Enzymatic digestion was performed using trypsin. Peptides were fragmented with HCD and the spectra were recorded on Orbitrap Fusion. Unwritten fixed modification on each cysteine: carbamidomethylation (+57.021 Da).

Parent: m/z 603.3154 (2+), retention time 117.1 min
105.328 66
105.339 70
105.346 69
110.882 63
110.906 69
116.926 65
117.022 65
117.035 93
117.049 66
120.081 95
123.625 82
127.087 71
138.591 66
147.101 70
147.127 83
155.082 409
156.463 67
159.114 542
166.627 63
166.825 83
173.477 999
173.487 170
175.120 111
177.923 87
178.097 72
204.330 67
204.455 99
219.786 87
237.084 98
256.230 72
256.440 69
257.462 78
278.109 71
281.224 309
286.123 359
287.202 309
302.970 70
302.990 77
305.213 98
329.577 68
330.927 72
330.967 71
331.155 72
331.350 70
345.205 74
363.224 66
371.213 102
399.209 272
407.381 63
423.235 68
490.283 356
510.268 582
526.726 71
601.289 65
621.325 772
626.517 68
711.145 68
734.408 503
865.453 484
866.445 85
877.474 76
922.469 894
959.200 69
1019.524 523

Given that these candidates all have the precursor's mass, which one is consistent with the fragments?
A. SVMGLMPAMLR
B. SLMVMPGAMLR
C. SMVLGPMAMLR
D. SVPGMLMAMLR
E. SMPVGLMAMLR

D

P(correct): 99%
Assigned peaks: 127.09: PG-CO internal, 155.08: PG internal, 159.11: a2, 175.12: y1, 286.12: PGM internal, 399.21: PGML internal, 490.28: y4, 510.27: y9 2+, 601.29: PGMLMA internal, 621.33: y5, 734.41: y6, 865.45: y7, 922.47: y8, 1019.52: y9